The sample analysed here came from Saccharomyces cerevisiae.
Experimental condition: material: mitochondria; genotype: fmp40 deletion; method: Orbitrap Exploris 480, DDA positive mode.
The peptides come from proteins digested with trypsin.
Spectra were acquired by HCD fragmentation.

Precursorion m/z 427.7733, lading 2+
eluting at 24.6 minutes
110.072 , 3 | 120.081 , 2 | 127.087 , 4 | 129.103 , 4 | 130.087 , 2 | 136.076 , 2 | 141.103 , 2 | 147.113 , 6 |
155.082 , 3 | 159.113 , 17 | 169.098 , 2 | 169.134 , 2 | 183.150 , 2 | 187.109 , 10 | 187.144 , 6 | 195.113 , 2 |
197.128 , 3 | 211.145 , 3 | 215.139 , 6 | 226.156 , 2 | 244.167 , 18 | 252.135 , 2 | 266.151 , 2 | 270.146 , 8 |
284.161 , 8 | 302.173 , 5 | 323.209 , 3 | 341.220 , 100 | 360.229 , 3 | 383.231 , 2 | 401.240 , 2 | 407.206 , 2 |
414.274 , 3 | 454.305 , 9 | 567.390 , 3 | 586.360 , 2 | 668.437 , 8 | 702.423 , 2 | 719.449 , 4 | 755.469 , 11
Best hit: VSTLIPPK - near certain
Elemental formula: C40H71N9O11
Calculated mass: 853.5273 Da
Precursor error: +5.5 ppm
Matched intensity: 87%
Bonds covered: 7 of 7
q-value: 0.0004
Taxon: Saccharomyces cerevisiae
Order not fixed by the main ion series: none
Explained peaks: 129.10 -> y1-H2O | 130.09 -> y1-NH3 | 147.11 -> y1 | 159.11 -> a2 | 169.10 -> b2-H2O | 183.15 -> int(IP-CO) | 187.11 -> b2 | 187.14 -> int(TL-CO) | 195.11 -> int(PP) | 197.13 -> int(TL-H2O) | 211.15 -> int(IP) | 215.14 -> int(TL) | 226.16 -> y2-H2O | 244.17 -> y2 | 270.15 -> b3-H2O | 284.16 -> int(STL-H2O) | 302.17 -> int(STL) | 323.21 -> y3-H2O | 341.22 -> y3 | 383.23 -> b4-H2O | 401.24 -> b4 | 454.31 -> y4 | 567.39 -> y5 | 668.44 -> y6 | 755.47 -> y7